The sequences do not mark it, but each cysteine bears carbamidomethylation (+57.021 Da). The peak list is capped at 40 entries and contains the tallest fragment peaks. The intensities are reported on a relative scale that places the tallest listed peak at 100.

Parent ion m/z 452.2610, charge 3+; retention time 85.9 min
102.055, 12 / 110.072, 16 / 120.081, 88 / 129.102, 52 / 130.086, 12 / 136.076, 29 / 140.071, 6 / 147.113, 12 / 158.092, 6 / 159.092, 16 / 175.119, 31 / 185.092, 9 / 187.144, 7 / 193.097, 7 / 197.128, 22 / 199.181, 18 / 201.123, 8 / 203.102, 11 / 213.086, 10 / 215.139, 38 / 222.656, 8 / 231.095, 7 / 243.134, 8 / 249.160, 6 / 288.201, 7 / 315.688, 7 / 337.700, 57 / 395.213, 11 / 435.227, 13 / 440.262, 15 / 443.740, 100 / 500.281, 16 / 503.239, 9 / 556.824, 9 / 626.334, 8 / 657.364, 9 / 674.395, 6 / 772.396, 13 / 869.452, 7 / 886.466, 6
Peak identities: 175.119 (y1 +R), 288.201 (y2 +I), 222.656 (y3++ +R), 674.395 (y5 +TE), 337.700 (y5++), 395.213 (y6++ +D), 886.466 (y7 +P), 443.740 (y7++), 500.281 (y8++ +L), 556.824 (y9++ +L), 243.134 (b2 +EL), 158.092 (y1-NH3), 657.364 (y5-NH3), 772.396 (y6-NH3), 869.452 (y7-NH3), 435.227 (y7-NH3++), 102.055 (a1), 215.139 (a2), 185.092 (int(PD-CO)), 203.102 (int(TE-CO)), 213.086 (int(PD)), 231.095 (int(TE))
Interpretation: ELLLPDTERIR [99%]
Mods: none | Molecular formula: C59H103N17O19 | Calculated mass: 1353.7616 Da | Error: -0.3 ppm | Intensity explained: 54% | Bond coverage: 8 of 10 | From protein: Importin-4 (IPO4, Q8TEX9) | Location: 12-22 | Protein's organism: Homo sapiens

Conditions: Organism of origin: Homo sapiens. Sample conditions: material: primary fibroblasts; treatment: untreated control; extract: cytoplasmic fraction; method: LC-MS/MS data-dependent, Q Exactive, label-free. Protease: trypsin. The experiment used HCD for fragmentation.